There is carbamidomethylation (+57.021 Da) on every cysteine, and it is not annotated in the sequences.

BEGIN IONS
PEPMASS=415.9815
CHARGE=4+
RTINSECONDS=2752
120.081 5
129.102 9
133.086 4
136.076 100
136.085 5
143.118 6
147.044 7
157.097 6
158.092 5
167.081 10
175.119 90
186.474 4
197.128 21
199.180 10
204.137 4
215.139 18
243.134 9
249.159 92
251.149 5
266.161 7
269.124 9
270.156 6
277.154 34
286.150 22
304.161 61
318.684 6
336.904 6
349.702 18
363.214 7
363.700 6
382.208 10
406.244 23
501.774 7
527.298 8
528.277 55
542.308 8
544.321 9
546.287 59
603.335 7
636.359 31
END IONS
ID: YIIHKYPSLELER (confidence 0.99)
Error: -0.9 ppm
Intensity explained: 72%
Source protein: Heterochromatin protein 1-binding protein 3 (HP1BP3, Q5SSJ5)
Position in protein: 186-198
Taxon: Homo sapiens
Observed mass: 1659.897 Da
Residues the ladder does not order: Y1-I2, I3-H4, K5-S8, E10-L11
Annotation: imm Y at 136.076, y1-17 at 158.092, y1 at 175.119, LE-28 internal at 215.139, LE internal at 243.134, a2 at 249.159, IH internal at 251.149, HK internal at 266.161, b2 at 277.154, y2-18 at 286.150, y2 at 304.161, b8^2 at 501.774, b4 at 527.298, y4-18 at 528.277, IHKY internal at 542.308, y4 at 546.287

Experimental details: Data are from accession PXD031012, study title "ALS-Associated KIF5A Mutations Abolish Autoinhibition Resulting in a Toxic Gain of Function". Sample species: Homo sapiens. Experimental condition: strain: SK-N-AS; material: cell lysate; treatment: anti-V5 immunoprecipitation; time: 24 h after transfection; extract: V5 immunoprecipitate eluate; method: nanoLC C18, positive mode, DDA, Q Exactive. Digest: trypsin.